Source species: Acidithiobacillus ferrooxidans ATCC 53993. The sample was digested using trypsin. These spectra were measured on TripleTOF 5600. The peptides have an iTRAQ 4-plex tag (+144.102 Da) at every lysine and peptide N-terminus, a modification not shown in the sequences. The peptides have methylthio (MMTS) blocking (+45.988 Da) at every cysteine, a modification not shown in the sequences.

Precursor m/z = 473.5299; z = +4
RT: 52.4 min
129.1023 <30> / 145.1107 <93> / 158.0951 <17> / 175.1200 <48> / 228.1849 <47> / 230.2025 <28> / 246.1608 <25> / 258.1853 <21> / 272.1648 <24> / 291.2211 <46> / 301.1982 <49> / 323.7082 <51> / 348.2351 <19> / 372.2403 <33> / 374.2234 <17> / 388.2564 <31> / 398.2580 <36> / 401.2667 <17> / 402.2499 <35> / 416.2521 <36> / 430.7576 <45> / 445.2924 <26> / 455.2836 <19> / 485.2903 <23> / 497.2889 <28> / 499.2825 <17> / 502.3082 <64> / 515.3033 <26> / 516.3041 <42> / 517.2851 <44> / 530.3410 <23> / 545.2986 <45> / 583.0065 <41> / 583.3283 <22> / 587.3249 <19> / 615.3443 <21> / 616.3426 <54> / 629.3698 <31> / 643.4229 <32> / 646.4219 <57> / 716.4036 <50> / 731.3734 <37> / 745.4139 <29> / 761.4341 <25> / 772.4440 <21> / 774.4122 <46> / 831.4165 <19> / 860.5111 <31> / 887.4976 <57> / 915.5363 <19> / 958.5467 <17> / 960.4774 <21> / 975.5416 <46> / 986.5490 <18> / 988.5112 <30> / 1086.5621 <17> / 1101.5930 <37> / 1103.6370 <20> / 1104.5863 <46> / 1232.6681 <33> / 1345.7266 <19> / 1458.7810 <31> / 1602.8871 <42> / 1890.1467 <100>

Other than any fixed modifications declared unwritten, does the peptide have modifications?
Modifications to report: none.

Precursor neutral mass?
First m/z − 1.00728, then × 4: 1890.090 Da.

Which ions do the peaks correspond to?
175.1200  y1 +R
246.1608  y2 +A
646.4219  y4 +KQ
323.7082  y4²⁺
761.4341  y5 +D
860.5111  y6 +V
430.7576  y6²⁺
975.5416  y7 +D
1104.5863  y8 +E
545.2986  y12³⁺
516.3041  b7²⁺
158.0951  y1-NH3
1086.5621  y8-H2O
398.2580  b3-H2O
230.2025  a1
530.3410  internal GTVK
616.3426  internal VKED
145.1107  whole tag

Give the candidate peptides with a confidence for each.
{"LGTVKEDVDKQAR": "99%"}

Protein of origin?
Ubiquinone biosynthesis accessory factor UbiK (ubiK, A0A2W1K3U4), residues 20 to 32.

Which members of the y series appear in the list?
y1, y2, y4, y5, y6, y7, y8 and y12.

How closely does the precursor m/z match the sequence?
Calculated m/z: 473.5298; error: +0.3 ppm.

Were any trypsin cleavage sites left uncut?
The chain stayed uncut after K5 and K10, which makes 2.